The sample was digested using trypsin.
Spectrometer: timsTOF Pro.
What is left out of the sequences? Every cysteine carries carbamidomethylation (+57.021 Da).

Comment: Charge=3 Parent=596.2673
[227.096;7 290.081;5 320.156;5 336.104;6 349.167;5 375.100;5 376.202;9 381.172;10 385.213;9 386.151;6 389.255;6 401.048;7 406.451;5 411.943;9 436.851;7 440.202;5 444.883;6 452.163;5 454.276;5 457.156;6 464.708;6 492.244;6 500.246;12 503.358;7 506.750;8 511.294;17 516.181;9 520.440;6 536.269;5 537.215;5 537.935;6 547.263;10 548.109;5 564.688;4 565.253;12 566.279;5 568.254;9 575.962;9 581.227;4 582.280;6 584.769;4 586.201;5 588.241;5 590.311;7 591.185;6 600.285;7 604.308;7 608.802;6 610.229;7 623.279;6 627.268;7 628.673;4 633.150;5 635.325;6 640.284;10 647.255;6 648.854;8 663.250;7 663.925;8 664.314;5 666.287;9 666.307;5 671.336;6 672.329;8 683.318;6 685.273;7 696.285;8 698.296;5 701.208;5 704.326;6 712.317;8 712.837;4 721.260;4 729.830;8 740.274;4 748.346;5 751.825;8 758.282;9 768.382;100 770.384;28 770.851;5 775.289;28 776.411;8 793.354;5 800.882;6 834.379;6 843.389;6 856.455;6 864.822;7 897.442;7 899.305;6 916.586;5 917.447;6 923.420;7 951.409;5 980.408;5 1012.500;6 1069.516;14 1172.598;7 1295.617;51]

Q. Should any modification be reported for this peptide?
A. No, nothing to report.

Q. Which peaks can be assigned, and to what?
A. 454.276 = y(4), 511.294 = y(5) +G, 671.336 = y(6) +C, 768.382 = y(7) +P, 1012.500 = y(9) +PF, 506.750 = y(9)++, 1069.516 = y(10) +G, 1295.617 = y(12) +PE, 712.837 = y(13)++ +E, 843.389 = y(15)++ +TC, 775.289 = b(7), 704.326 = y(13)-NH3++, 834.379 = y(15)-H2O++, 565.253 = PCGHL internal, 696.285 = PFPCGH internal

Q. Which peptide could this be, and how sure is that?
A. TTCEPEGPFPCGHLGK (prob. 99%)

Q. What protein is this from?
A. Coagulation factor IX (f9b, A0A8K9WUL4, Oncorhynchus mykiss), residues 164 to 179; number of other genes with the same peptide: 3.

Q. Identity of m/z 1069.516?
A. It is y(10) at m/z 1069.516: the last 10 residues (GPFPCGHLGK), charge 1+.